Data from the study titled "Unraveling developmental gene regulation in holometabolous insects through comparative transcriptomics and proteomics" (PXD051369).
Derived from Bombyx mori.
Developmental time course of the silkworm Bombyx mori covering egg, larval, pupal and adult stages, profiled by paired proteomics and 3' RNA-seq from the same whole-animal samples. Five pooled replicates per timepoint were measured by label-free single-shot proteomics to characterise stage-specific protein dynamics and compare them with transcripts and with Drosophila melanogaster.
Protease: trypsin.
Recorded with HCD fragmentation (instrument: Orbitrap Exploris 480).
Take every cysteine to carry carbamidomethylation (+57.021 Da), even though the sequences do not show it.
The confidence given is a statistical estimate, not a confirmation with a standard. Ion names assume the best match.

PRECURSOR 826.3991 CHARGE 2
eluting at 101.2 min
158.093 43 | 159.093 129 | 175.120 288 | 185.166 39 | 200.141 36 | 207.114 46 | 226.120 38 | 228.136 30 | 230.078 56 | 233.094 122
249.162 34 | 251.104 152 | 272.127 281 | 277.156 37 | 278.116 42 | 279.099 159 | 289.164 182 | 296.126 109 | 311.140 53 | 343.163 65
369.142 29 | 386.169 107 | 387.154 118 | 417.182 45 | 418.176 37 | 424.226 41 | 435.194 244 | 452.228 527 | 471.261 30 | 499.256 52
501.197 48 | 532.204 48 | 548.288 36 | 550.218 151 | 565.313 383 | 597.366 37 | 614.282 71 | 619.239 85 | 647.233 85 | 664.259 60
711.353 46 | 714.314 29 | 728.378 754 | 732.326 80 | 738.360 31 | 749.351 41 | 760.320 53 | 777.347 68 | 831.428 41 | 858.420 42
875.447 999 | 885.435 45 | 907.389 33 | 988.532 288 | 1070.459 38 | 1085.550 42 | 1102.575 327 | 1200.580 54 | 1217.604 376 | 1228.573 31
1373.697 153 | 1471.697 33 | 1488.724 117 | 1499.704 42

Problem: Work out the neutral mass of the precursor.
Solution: Computed: 1650.784 Da. Method: (m/z − 1.00728) × 2.

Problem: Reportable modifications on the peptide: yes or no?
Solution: Yes. What should be reported: formylation on K3.

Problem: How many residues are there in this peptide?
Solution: Number of residues: 12.

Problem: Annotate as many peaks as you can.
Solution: 175.120 -> y1, 289.164 -> y2, 452.228 -> y3, 565.313 -> y4, 728.378 -> y5, 875.447 -> y6, 988.532 -> y7, 1102.575 -> y8, 1217.604 -> y9, 1373.697 -> y10, 1488.724 -> y11, 279.099 -> b2, 435.194 -> b3, 550.218 -> b4, 664.259 -> b5, 777.347 -> b6, 158.093 -> y1-NH3, 548.288 -> y4-NH3, 711.353 -> y5-NH3, 858.420 -> y6-NH3, 1085.550 -> y8-NH3, 1471.697 -> y11-NH3, 417.182 -> b3-H2O, 532.204 -> b4-H2O, 647.233 -> b5-NH3, 760.320 -> b6-NH3, 907.389 -> b7-NH3, 1070.459 -> b8-NH3, 251.104 -> a2, 749.351 -> a6, 200.141 -> NL-CO internal, 228.136 -> NL internal, 230.078 -> DN internal, 249.162 -> YI-CO internal, 272.127 -> DK[Formyl] internal, 277.156 -> YI internal, 278.116 -> YN internal, 311.140 -> FY internal, 343.163 -> DNL internal, 386.169 -> K[Formyl]DN internal, 387.154 -> DK[Formyl]D internal, 424.226 -> LFY internal, 499.256 -> K[Formyl]DNL internal, 501.197 -> DK[Formyl]DN internal

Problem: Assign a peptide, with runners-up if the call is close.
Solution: YDK[Formyl]DNLFYIYNR
Estimated probability: 90%

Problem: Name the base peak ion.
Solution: At m/z 875.447 the ion is y6, which denotes the last 6 residues (FYIYNR), charge 1+.